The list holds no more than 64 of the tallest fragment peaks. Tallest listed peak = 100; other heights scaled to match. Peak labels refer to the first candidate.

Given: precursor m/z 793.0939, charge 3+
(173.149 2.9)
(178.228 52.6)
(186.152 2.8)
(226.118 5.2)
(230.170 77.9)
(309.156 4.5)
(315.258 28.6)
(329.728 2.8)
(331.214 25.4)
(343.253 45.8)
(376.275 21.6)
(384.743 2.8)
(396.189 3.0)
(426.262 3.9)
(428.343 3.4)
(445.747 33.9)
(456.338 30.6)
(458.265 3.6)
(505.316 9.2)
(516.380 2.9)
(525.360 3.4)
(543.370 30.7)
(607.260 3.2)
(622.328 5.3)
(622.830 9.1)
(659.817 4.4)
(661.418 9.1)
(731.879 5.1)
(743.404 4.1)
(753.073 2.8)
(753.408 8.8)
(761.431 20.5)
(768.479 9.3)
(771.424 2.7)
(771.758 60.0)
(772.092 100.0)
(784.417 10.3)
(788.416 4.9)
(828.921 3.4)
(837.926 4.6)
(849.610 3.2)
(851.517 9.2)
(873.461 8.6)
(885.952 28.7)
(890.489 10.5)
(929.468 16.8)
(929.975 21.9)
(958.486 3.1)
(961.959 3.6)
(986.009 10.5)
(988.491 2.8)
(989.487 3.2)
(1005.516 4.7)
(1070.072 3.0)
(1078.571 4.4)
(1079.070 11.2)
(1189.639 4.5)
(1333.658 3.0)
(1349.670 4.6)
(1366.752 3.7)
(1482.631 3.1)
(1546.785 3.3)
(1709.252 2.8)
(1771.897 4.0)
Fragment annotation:
376.275	y1 +K[+229.1629]
505.316	y2 +E
661.418	y3 +R
331.214	y3²⁺
890.489	y5 +ND
445.747	y5²⁺
1005.516	y6 +D
1189.639	y8 +AL
1349.670	y9 +C[+57.0215]
731.879	y10²⁺ +I
343.253	b1 +[+229.1629]-I
456.338	b2 +I
543.370	b3 +S
768.479	b5 +PQ
873.461	y5-NH3
988.491	y6-NH3
525.360	b3-H2O
851.517	b6-CH4SO
315.258	a1
428.343	a2
771.758	prec-CH4SO³⁺
230.170	tag ion
772.092	prec-CH4SO³⁺+i
989.487	y6-NH3+i
Assignment: [+229.1629]-IISPQM[+15.9949]IC[+57.0215]ALDNDREK[+229.1629] (0.99)
Modified residues: a TMT 6/10/11-plex tag on the N-terminus, oxidation on M6, carbamidomethylation on C8 and a TMT 6/10/11-plex tag on K16 | Formula: C95[13C]8H175N25[15N]2O32S2 | Error: +2.2 ppm | Explained intensity: 65% | Cleavages seen: 12 of 15 | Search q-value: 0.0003 | Protein: Serine protease 50 (Prss50, D4A1L9) | Position in protein: 328-343 | Species: Rattus norvegicus | Precursor neutral mass: 2376.260 Da

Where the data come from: Sample organism: Rattus norvegicus. Protease for the digest: trypsin. Acquisition details: instrument Q Exactive, fragmentation HCD.